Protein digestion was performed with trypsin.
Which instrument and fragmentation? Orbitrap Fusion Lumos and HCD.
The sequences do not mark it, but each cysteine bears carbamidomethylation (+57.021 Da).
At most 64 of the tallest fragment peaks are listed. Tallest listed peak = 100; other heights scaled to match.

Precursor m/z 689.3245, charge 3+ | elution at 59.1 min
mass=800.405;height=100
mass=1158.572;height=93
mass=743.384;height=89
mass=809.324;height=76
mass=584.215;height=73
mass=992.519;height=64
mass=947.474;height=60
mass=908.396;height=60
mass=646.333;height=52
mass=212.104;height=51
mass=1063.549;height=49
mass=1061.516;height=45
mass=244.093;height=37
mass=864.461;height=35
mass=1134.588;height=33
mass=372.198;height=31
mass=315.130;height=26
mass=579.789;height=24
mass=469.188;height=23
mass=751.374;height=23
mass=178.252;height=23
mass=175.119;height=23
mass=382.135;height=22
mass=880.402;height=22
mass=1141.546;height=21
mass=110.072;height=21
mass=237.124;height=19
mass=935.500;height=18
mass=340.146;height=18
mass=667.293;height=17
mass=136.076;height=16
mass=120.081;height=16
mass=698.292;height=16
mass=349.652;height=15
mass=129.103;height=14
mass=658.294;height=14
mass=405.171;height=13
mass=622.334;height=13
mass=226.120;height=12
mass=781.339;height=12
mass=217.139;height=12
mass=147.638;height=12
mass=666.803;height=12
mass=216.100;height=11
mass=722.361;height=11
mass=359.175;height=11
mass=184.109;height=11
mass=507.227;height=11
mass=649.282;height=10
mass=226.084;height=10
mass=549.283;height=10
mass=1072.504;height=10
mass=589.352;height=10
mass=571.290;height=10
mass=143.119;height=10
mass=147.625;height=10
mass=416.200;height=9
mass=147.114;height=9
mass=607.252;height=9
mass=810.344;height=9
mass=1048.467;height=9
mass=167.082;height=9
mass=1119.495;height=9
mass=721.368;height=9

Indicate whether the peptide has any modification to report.
No modifications to list.

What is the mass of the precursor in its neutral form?
The calculation (m/z − 1.00728) × 3 returns 2064.952 Da.

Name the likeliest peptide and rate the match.
AMHEDPQVPNFGPPGYGPR
Match probability: 99%
Runners-up: none close

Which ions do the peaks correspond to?
175.119: y1+; 549.283: y5+; 646.333: y6+; 743.384: y7+; 372.198: y7++; 800.405: y8+; 947.474: y9+; 1061.516: y10+; 1158.572: y11+; 579.789: y11++; 340.146: b3+; 469.188: b4+; 584.215: b5+; 809.324: b7+; 405.171: b7++; 908.396: b8+; 1119.495: b10+; 1141.546: y11-NH3+; 880.402: a8+; 184.109: int PN-CO; 212.104: int PN; 226.120: int PQ; 359.175: int PNF; 382.135: int HED; 110.072: immonium H; 120.081: immonium F; 136.076: immonium Y

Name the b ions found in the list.
b3, b4, b5, b7, b8 and b10.